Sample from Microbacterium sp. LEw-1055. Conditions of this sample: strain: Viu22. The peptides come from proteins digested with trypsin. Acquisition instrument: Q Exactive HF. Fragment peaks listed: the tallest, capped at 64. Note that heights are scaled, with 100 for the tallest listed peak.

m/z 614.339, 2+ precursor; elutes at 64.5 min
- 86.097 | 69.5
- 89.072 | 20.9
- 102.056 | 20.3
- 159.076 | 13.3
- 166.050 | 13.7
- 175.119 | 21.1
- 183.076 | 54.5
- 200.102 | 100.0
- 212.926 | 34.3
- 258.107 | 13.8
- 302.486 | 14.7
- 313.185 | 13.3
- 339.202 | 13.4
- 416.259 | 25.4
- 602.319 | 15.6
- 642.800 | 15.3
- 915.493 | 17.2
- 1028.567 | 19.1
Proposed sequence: AQLAELADAAVR, probability 0.90
Modified residues: none
Formula: C52H90N16O18
Calculated monoisotopic mass: 1226.6619 Da
Cleavages seen: 5 of 11
Peak identities:
| m/z | ion |
|---|---|
| 200.102 | b2 |
| 86.097 | immonium L/I |
| 183.076 | b2-NH3 |
| 416.259 | y4 |
| 175.119 | y1 |
| 102.056 | immonium E |
| 1028.567 | y10 |
| 915.493 | y9 |
| 602.319 | y6 |
| 258.107 | internal ADA |
| 313.185 | b3 |